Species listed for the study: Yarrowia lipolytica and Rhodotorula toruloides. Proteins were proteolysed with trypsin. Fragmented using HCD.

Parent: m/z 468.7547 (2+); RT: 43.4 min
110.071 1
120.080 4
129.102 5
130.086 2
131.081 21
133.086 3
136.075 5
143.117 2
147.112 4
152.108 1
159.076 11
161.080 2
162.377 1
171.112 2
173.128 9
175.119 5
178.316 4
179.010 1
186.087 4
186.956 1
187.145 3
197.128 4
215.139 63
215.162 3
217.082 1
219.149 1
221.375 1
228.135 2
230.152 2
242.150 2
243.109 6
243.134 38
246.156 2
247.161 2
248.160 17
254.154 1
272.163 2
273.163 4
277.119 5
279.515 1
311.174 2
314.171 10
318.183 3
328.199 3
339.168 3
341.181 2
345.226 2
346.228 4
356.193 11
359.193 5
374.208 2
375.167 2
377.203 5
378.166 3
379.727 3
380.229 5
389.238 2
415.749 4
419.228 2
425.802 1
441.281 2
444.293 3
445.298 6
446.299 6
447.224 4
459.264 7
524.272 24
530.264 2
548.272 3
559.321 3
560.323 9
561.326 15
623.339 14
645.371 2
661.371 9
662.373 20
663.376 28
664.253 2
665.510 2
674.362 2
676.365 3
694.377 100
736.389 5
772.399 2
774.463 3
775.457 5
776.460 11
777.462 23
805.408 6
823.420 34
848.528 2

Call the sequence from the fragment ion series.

The neutral mass is 935.495 Da for the 2+ precursor at m/z 468.7547.

Series: y; read from: C-terminus; start: water plus a proton (19.018):
y1 147.112: +128.094 = K
y2 248.160: +101.048 = T
y3 377.203: +129.043 = E
y4 524.272: +147.069 = F
y5 623.339: +99.067 = V
y6 694.377: +71.038 = A
y7 823.420: +129.043 = E
MH+ exceeds the last y ion by 113.08, corresponding to L/I

b ions in order from the N-terminus, measured from a proton (1.007):
b2 243.134: +242.127 = a gap consistent with E + L/I, or K + N
b3 314.171: +71.037 = A

LEAVFETK matches; calculated mass 935.496 Da. The mass differences alone cannot distinguish L from I.

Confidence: secure, 99%
Ions assigned:
120.080,immonium F
129.102,y1-H2O
130.086,y1-NH3
143.117,internal AV-CO
147.112,y1
171.112,internal AV
215.139,a2
230.152,y2-H2O
243.134,b2
248.160,y2
277.119,internal FE
314.171,b3
318.183,internal AVF
359.193,y3-H2O
377.203,y3
378.166,internal FET
447.224,internal EAVF
524.272,y4
623.339,y5
676.365,y6-H2O
694.377,y6
805.408,y7-H2O
823.420,y7